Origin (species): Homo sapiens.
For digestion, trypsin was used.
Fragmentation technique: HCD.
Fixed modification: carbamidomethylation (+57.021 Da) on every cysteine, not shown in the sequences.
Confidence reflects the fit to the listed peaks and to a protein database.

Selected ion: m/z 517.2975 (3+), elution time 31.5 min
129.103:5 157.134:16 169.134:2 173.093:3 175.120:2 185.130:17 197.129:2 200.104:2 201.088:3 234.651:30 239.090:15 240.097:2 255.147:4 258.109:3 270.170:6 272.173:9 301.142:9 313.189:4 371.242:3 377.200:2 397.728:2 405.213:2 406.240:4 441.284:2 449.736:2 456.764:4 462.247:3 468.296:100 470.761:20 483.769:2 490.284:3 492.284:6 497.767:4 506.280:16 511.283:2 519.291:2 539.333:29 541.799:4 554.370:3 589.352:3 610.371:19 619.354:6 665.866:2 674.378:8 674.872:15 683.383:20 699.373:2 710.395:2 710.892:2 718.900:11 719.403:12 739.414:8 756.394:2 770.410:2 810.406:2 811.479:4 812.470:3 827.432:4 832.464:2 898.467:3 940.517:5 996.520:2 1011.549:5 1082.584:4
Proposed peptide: LAQKLEQEAAPVPR (99%)
Formula: C68H116N20O21
Calculated mass: 1548.8624 Da
Bond coverage: 12 of 13
Protein's organism: Homo sapiens
Residues whose order the peaks leave open: E6-Q7
Peak assignments: 157.134: a2; 169.134: internal PV-CO; 173.093: internal EA-CO; 175.120: y1; 185.130: b2; 197.129: internal PV; 200.104: internal AQ; 201.088: internal EA; 234.651: y4²⁺; 255.147: y2-NH3; 258.109: internal EQ; 270.170: y5²⁺; 272.173: y2; 313.189: b3; 371.242: y3; 397.728: b7-NH3²⁺; 406.240: b7²⁺; 441.284: b4; 462.247: b8-NH3²⁺; 468.296: y4; 470.761: b8²⁺; 497.767: b9-NH3²⁺; 506.280: b9²⁺; 539.333: y5; 541.799: b10²⁺; 554.370: b5; 610.371: y6; 619.354: y11²⁺; 674.378: y12-H2O²⁺; 674.872: y12-NH3²⁺; 683.383: y12²⁺; 718.900: y13²⁺; 719.403: y13²⁺ M+1; 739.414: y7; 811.479: b7; 940.517: b8; 996.520: y9; 1011.549: b9; 1082.584: b10